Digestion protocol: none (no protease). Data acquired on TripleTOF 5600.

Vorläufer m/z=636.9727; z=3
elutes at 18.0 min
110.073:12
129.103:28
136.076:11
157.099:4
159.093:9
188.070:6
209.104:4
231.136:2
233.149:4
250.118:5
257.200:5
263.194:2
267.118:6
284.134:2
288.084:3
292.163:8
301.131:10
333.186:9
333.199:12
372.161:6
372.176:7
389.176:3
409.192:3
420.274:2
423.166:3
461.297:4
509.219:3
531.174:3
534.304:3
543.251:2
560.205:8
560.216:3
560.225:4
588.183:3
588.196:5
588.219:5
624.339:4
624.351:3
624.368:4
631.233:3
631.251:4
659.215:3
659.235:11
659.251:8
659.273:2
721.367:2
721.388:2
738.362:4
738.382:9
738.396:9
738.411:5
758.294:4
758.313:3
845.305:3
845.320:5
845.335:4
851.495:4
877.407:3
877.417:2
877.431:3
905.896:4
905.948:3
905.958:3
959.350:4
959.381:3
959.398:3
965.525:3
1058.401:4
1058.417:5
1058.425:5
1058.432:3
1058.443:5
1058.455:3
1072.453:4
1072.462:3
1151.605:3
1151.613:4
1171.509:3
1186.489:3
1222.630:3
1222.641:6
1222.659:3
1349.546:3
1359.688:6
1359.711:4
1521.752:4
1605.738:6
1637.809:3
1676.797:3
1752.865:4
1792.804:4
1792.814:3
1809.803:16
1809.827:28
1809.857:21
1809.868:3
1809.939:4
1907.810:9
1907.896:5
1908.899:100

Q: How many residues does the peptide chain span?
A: Residues: 15.

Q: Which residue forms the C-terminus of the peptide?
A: Tryptophan, written W.

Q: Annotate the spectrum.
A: [(1908.899, "precursor"), (1809.827, "y14"), (129.103, "a2"), (110.073, "immonium H"), (136.076, "immonium Y"), (738.396, "y5"), (333.186, "y2"), (159.093, "immonium W"), (1222.641, "y9"), (1359.688, "y10"), (157.099, "b2"), (1792.804, "y14-NH3"), (534.304, "int. NYKK"), (1637.809, "y12"), (758.313, "b7"), (1058.432, "b9"), (288.084, "int. GDD"), (624.351, "y4"), (965.525, "y7"), (1171.509, "b10"), (1151.605, "y8"), (721.367, "y5-NH3")]

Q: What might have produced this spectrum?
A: VGDDYHAWNINYKKW, probability 99%

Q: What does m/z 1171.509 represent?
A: m/z 1171.509 is assigned as b10, that is, the first 10 residues (VGDDYHAWNI), charge 1+.

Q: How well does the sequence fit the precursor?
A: That is an error of +0.4 ppm, since the calculated m/z is 636.9724.